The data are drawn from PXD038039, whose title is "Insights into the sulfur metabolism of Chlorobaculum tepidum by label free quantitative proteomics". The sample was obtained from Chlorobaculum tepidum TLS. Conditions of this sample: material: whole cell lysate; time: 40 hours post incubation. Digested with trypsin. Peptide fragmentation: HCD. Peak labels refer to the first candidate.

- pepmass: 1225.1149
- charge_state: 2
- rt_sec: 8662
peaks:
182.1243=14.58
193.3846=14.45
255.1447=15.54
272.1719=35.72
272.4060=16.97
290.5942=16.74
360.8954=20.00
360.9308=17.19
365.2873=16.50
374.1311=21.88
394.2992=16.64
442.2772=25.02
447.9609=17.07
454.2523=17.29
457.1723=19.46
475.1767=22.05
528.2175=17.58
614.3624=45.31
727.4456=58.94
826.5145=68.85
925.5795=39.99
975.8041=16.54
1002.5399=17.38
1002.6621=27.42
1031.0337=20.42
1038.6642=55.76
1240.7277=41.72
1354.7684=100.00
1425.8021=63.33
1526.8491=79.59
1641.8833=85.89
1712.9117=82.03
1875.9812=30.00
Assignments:
  1354.77 y13
  1641.88 y16
  1712.91 y17
  1526.85 y15
  826.51 y8
  1425.80 y14
  727.45 y7
  1038.66 y10
  614.36 y6
  1240.73 y12
  925.58 y9
  272.17 y2
  1875.98 y18
  442.28 y4
  374.13 int(GSND)
  255.14 y2-NH3
Proposed sequence: VTGSNDYADTANSDIVVITAGLPR
Match probability: 99%
Next best: none close
Mods: none
Monoisotopic mass: 2448.2132 Da
Precursor error: +0.8 ppm
Matched intensity: 73%
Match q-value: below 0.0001